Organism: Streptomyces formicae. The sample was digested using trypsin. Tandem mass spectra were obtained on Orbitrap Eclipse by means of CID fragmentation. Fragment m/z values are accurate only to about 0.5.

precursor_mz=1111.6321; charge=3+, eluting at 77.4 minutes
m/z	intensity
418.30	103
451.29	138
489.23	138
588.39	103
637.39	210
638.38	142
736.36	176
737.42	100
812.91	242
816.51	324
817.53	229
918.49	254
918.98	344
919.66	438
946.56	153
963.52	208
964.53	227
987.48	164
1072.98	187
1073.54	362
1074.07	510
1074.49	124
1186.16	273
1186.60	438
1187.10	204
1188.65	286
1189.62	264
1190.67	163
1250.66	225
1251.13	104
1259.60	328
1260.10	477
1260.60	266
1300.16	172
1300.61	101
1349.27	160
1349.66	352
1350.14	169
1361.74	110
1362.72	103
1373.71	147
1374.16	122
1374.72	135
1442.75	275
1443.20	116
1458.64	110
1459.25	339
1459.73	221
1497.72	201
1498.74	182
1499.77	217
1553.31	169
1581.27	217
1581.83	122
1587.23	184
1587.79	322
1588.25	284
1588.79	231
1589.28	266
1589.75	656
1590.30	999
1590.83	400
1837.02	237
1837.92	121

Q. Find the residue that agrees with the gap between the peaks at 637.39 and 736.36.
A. The observed gap, 98.97, agrees with the residue mass of valine (V), 99.07.

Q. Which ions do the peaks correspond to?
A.
mz,ion
418.30,b1
451.29,y1
489.23,b2
588.39,b3
637.39,y3
736.36,y4
737.42,y4 iso1
816.51,b5
918.98,y11++
946.56,y6-NH3 or a7
963.52,y6
987.48,y12++
1072.98,y14++
1186.16,b17++
1188.65,b9
1189.62,b9 iso1
1259.60,b10 or y18++
1373.71,y20++
1458.64,y22++
1497.72,b12
1498.74,b12 iso1

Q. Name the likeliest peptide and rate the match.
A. [TMTpro]-IAVLDTGVDATHPDLK[TMTpro]DQVVGEK[TMTpro] (near certain)

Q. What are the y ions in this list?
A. y1, y3, y4, y6, y11, y12, y14, y20 and y22.

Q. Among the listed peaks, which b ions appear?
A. b1, b2, b3, b5, b9, b12 and b17.